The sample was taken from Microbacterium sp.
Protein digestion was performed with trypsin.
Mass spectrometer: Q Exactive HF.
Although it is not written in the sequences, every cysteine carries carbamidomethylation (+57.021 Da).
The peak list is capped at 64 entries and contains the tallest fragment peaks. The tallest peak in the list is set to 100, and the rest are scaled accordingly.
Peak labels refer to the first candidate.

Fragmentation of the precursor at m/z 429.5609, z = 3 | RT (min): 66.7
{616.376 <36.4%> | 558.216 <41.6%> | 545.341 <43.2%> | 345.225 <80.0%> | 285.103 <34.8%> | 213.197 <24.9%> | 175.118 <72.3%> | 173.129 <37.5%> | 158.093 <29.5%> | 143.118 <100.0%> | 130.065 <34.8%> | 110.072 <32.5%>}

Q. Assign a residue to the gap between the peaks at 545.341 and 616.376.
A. gap=71.035; residue=alanine (A); residue mass=71.037

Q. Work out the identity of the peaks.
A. imm H at 110.072; y1-NH3 at 158.093; y1 at 175.118; b2 at 285.103; y3 at 345.225; y5 at 545.341; b4 at 558.216; y6 at 616.376

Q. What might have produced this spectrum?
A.
* HM(ox)SWLASIGLR [99%]

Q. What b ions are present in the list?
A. b2 and b4.

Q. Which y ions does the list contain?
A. y1, y3, y5 and y6.

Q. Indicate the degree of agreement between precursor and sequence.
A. A theoretical m/z of 429.5607 puts the error at +0.6 ppm.